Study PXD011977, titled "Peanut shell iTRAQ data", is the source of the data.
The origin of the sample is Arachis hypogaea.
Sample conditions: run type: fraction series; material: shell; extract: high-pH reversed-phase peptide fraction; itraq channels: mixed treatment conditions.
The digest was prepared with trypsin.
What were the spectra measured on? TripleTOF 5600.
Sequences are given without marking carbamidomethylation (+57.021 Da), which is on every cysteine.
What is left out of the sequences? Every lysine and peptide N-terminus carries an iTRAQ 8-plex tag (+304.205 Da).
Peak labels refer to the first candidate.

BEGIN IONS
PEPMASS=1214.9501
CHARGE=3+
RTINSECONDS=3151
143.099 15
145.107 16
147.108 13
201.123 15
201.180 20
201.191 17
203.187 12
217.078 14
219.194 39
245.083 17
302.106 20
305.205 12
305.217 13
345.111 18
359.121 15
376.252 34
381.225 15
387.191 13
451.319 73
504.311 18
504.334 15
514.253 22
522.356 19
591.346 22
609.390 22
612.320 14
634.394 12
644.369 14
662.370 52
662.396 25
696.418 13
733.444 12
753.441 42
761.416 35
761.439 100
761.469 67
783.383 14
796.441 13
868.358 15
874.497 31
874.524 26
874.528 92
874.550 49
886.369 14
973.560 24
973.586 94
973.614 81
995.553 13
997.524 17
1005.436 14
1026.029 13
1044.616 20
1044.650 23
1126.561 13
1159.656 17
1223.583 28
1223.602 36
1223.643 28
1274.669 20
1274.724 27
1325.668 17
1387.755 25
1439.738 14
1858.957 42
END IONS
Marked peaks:
m/z 451.319: y1+ +K
m/z 522.356: y2+ +A
m/z 609.390: y3+ +S
m/z 696.418: y4+ +S
m/z 753.441: y5+ +G
m/z 997.524: y7+ +ED
m/z 1126.561: y8+ +E
m/z 1223.602: y9+ +P
m/z 376.252: b1+ +A
m/z 504.311: b3+ +GA
m/z 591.346: b4+ +S
m/z 662.370: b5+ +A
m/z 761.439: b6+ +V
m/z 874.528: b7+ +L
m/z 973.586: b8+ +V
m/z 1044.650: b9+ +A
m/z 1159.656: b10+ +D
m/z 1274.669: b11+ +D
m/z 1387.755: b12+ +I
m/z 1858.957: b16+
m/z 644.369: b5-H2O+
m/z 359.121: int. DEN
Best candidate: AGASAVLVADDIDENLITMDTPEEDGSSAK, 99%
PTMs: only the fixed ones; Share of listed intensity explained: 47%; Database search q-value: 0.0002; Residues whose order the peaks leave open: G2-A3, D13-L16, I17-T21, E24-D25